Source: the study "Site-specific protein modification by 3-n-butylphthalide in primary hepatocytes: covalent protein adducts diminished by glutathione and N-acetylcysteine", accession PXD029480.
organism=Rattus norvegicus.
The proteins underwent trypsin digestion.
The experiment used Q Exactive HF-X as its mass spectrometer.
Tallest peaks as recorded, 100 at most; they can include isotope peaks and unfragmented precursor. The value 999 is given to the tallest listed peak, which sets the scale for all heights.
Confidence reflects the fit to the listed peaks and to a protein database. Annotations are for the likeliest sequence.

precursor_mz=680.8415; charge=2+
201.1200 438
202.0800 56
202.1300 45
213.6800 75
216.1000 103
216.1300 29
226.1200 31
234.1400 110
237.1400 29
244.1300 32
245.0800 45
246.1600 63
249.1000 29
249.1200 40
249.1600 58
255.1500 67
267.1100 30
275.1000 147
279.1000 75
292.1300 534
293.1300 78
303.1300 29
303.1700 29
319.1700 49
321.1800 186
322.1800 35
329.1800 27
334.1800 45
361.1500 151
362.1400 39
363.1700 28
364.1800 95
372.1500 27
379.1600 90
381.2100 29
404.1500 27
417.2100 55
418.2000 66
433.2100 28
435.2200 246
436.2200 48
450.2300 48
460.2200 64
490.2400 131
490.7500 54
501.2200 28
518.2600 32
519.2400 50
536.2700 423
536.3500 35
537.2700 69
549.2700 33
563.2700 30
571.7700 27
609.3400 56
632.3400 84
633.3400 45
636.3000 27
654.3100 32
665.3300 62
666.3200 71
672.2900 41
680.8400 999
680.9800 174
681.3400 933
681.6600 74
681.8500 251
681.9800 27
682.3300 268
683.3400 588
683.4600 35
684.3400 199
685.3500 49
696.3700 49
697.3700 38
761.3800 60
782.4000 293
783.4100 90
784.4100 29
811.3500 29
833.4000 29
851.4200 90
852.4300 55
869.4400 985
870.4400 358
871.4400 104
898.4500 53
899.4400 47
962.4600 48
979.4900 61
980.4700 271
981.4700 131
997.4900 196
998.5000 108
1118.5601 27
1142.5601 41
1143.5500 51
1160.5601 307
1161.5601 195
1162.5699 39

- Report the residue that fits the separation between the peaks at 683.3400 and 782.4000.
  gap=99.0600; residue=valine (V); residue mass=99.0684

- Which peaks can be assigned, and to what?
  * 201.1200 = b2
* 216.1000 = int(QS)
* 216.1300 = y2-H2O
* 292.1300 = int(YQ)
* 303.1300 = int(TNS)
* 303.1700 = y3-H2O
* 321.1800 = y3
* 322.1800 = y3+i
* 361.1500 = int(YQS-H2O)
* 364.1800 = b3
* 379.1600 = int(YQS)
* 417.2100 = y4-H2O
* 418.2000 = y4-NH3
* 435.2200 = y4
* 436.2200 = y4+i
* 490.2400 = y9-H2O(2+)
* 518.2600 = y5-H2O
* 519.2400 = y5-NH3
* 536.2700 = y5
* 537.2700 = y5+i
* 571.7700 = y10-H2O(2+)
* 665.3300 = y6-H2O
* 666.3200 = y6-NH3
* 680.8400 = precursor(2+)
* 681.3400 = precursor(2+)+i
* 683.3400 = y6
* 684.3400 = y6+i
* 782.4000 = y7
* 783.4100 = y7+i
* 784.4100 = y7+2i
* 851.4200 = y8-H2O
* 852.4300 = y8-H2O+i
* 869.4400 = y8
* 870.4400 = y8+i
* 871.4400 = y8+2i
* 979.4900 = y9-H2O
* 980.4700 = y9-NH3
* 981.4700 = y9-NH3+i
* 997.4900 = y9
* 998.5000 = y9+i
* 1142.5601 = y10-H2O
* 1143.5500 = y10-NH3
* 1160.5601 = y10
* 1161.5601 = y10+i
* 1162.5699 = y10+2i

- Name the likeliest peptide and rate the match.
  1. SIYQSVFTNSSK (prob. 99%)

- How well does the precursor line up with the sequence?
  The m/z calculates to 680.8408, so the error is +1.0 ppm.